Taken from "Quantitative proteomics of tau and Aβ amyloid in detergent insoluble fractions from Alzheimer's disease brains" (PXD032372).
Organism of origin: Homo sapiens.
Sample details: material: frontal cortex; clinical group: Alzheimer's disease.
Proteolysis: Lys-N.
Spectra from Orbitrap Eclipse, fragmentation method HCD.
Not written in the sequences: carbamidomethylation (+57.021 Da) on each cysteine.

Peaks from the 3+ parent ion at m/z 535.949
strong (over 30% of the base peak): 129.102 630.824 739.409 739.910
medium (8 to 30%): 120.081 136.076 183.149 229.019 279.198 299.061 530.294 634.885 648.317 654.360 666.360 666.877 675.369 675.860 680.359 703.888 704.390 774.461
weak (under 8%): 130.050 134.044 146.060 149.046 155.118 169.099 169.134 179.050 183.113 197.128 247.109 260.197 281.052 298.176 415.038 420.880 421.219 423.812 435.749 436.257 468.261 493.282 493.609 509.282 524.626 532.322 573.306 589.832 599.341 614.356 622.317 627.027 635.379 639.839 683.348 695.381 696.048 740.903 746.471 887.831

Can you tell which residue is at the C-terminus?
That is aspartate (D).

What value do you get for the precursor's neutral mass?
It is 1604.825 Da, since (m/z − 1.00728) × 3 gives that value.

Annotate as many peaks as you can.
{"134.044": "y1", "435.749": "b7 2+", "509.282": "b8 2+", "573.306": "b9 2+", "630.824": "b10 2+", "680.359": "b11 2+", "622.317": "b10-NH3 2+", "120.081": "immonium F"}

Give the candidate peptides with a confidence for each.
1. KSRRNLDFQDVLD (almost certain)

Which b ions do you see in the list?
b7, b8, b9, b10 and b11.

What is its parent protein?
RNA-splicing ligase RtcB homolog (RTCB, Q9Y3I0), residues 438 to 450.

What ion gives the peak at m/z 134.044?
The peak at m/z 134.044 belongs to y1, i.e. the last residue (D), charge 1+.

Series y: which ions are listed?
y1.